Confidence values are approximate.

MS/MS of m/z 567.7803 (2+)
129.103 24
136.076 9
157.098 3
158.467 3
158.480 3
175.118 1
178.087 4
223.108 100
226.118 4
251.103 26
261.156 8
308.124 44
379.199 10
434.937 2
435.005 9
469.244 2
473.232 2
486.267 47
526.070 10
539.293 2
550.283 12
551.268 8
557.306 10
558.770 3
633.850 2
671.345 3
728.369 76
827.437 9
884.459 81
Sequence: SYGVGNAPQNK
Confidence: firm
Protein match: L-asparaginase 1 (ansA, P0A963)
Species: Escherichia coli
Observed mass: 1133.546 Da
Fragment matches:
261.156,y2
486.267,y4
557.306,y5
671.345,y6
728.369,y7
827.437,y8
884.459,y9
251.103,b2
308.124,b3
129.103,y1-H2O
469.244,y4-NH3
223.108,a2
558.770,precursor-H2O²⁺
157.098,int GV
226.118,int PQ
136.076,Y immonium

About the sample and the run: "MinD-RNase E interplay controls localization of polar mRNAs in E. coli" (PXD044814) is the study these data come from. Species sampled: Escherichia coli. Recorded for this sample: strain: chi1488 (minicell-producing); material: minicells (cell poles); extract: anti-GFP pull-down of MS2-GFP-bound RNA, on-bead tryptic digest. Proteins were subjected to digestion with trypsin. For these measurements the instrument was Q Exactive Plus. Multiply charged fragments may be listed at their singly charged m/z, since the data were charge-deconvoluted.